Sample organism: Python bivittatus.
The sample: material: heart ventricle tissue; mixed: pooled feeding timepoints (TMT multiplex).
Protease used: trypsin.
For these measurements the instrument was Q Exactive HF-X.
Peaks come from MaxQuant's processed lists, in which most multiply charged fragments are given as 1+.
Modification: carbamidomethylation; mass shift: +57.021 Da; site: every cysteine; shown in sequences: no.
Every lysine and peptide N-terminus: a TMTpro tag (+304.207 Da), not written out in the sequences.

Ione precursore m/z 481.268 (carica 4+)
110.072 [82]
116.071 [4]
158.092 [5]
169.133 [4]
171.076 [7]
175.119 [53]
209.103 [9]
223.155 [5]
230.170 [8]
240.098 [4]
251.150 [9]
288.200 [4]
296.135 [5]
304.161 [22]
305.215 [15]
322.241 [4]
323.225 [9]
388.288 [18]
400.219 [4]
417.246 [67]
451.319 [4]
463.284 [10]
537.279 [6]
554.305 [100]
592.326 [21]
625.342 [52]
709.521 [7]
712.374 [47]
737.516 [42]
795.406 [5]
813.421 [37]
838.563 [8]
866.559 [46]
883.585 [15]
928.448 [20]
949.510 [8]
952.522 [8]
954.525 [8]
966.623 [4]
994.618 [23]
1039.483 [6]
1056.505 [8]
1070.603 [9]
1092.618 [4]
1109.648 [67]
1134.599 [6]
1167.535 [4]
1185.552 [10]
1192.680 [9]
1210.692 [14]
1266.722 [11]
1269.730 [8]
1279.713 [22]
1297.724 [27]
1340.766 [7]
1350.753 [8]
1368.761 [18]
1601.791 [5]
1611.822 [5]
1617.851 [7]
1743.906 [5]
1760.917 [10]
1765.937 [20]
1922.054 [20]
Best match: KEQDTSAHLER
Chance of being right: 99%
Formula: C69[13C]14H138N20[15N]4O27; Calculated mass: 1921.0514 Da; Matched intensity: 81%; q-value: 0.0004; Observed mass: 1921.043 Da; Residues the ladder does not order: none
Peak annotations: y1 at 175.119, y2 at 304.161, y3 at 417.246, y4 at 554.305, y5 at 625.342, y6 at 712.374, y7 at 813.421, y8 at 928.448, y9 at 1056.505, y10 at 1185.552, b1 at 737.516, b2 at 866.559, b3 at 994.618, b4 at 1109.648, b5 at 1210.692, b6 at 1297.724, b7 at 1368.761, y1-NH3 at 158.092, y3-NH3 at 400.219, y4-NH3 at 537.279, y7-H2O at 795.406, y9-NH3 at 1039.483, y10-H2O at 1167.535, b4-NH3 at 1092.618, b5-H2O at 1192.680, b6-H2O at 1279.713, b7-H2O at 1350.753, a1 at 709.521, a2 at 838.563, a3 at 966.623, a6 at 1269.730, a7 at 1340.766, precursor at 1922.054, internal-AH at 209.103, internal-HL-CO at 223.155, internal-HL at 251.150, internal-SAH at 296.135, Imm-H at 110.072, intact tag at 305.215